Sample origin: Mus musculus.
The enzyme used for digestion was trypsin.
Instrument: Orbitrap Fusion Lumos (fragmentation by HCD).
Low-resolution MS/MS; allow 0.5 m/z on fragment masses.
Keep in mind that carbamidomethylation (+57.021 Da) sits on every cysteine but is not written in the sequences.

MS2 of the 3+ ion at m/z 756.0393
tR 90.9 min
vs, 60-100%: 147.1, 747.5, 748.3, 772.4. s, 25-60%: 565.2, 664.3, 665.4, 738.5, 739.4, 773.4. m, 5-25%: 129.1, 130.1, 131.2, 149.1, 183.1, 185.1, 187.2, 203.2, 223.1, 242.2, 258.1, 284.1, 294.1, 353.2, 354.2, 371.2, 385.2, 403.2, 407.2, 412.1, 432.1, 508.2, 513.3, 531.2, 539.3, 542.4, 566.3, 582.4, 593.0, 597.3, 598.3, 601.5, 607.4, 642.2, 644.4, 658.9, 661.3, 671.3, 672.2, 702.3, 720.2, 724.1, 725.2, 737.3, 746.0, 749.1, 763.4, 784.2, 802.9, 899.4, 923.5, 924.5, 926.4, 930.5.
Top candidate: KLCELQPGEQCCVVGTLFK 0.99
Chemical formula: C97H160N26O30S3
Monoisotopic mass: 2265.0956 Da
Precursor mass error: +0.2 ppm
Explained intensity: 48%
Source protein: DNA polymerase delta subunit 2 (Pold2, O35654)
Position in protein: 81-99
Species: Mus musculus
Neutral mass: 2265.096 Da
Annotation: y1 = 147.1; y2 = 294.1; y3 = 407.2; y4 = 508.2; y5 = 565.2; y6 = 664.3; y7 = 763.4; y8 = 923.5; y9^2 = 542.4; y11^2 = 671.3; y13^2 = 747.5; b2 = 242.2; b4 = 531.2; b5 = 644.4; b6 = 772.4; b8 = 926.4; b16^2 = 930.5; b3-NH3 = 385.2; b4-H2O = 513.3; y5 M+1 = 566.3; y6 M+1 = 665.4; b6 M+1 = 773.4; y8 M+1 = 924.5